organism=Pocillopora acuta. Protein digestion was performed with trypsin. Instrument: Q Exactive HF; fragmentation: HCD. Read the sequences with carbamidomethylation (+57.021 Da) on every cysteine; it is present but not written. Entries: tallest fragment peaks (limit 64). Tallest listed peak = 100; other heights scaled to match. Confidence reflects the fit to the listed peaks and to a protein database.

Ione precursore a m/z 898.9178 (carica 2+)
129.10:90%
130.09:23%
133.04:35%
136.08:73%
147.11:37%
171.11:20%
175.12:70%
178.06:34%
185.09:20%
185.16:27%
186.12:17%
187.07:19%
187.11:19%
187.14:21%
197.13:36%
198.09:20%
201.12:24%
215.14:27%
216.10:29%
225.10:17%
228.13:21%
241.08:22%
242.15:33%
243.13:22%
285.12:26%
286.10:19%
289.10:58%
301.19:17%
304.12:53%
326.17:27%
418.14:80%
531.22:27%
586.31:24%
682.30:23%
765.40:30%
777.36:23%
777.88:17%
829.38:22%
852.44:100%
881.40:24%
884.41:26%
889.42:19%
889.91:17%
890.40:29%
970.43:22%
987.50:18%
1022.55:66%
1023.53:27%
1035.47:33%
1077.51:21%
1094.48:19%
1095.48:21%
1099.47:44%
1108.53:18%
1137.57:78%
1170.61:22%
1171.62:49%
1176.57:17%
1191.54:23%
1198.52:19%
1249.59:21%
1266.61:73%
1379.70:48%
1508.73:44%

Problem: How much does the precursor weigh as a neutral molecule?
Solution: 1795.821 Da, calculated as (m/z − 1.00728) × 2.

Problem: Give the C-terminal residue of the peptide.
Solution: Arginine [R].

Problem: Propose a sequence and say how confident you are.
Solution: CQELEDGISSTSTTLR - 0.99

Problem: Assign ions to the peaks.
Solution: 852.44 is y8+, 418.14 is b3+, 1137.57 is y11+, 1266.61 is y12+, 175.12 is y1+, 1022.55 is y10+, 289.10 is b2+, 1379.70 is y13+, 1508.73 is y14+, 133.04 is a1+, 765.40 is y7+, 890.40 is parent-NH3++, 531.22 is b4+, 1249.59 is y12-NH3+, 889.91 is parent-H2O++

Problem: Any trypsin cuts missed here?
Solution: None.

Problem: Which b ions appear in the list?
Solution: b2, b3 and b4.

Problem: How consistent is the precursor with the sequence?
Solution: With a calculated m/z of 898.9202, the error comes to -2.6 ppm.

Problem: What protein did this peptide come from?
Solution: Tropomyosin (pdam_00010154, A0A3M6UNW3, Pocillopora damicornis), residues 153 to 168; it is shared, with other genes numbering 1.